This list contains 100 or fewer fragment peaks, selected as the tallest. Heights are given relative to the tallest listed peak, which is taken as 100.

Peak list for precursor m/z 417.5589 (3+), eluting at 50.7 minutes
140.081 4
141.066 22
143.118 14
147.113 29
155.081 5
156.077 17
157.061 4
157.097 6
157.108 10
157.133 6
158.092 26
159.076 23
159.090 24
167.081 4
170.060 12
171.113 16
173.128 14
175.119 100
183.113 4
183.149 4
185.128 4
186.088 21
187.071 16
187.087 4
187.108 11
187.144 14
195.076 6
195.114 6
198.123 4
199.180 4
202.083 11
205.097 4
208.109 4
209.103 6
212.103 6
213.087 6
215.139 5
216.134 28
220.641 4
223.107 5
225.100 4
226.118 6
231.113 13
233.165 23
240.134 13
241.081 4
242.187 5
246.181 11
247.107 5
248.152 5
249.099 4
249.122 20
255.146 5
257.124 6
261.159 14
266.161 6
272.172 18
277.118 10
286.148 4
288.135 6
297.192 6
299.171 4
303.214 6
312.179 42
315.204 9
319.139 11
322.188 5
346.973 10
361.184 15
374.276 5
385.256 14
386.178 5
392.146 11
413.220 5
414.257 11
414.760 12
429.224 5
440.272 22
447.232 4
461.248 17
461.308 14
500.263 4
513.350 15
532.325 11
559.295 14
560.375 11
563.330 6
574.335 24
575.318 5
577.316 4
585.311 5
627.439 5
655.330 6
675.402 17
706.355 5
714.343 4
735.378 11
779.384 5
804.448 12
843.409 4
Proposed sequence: LGEFEDVSKVK - fairly confident
Modified residues: none
Molecular formula: C56H91N13O19
Theoretical neutral mass: 1249.6554 Da
Precursor mass error: -0.4 ppm
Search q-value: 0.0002
Organism: Equus caballus
Stretches of unproven order: L1-G2, E3-F4
Interpreted peaks:
147.113 → y1
675.402 → y6
171.113 → b2
461.308 → y4
143.118 → a2
804.448 → y7
560.375 → y5
246.181 → y2
374.276 → y3

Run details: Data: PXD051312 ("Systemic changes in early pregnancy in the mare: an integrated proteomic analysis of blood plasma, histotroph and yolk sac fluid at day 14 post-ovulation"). The sample under study is from Equus caballus. The study examines systemic proteome changes in early equine pregnancy by comparing blood plasma from pregnant and non-pregnant Thoroughbred mares at day 14 after ovulation. Plasma results were aligned with proteomes of uterine fluid (histotroph) and conceptus yolk sac fluid from 14-day pregnant mares. Enzyme used for proteolysis: trypsin. Fragmentation | HCD.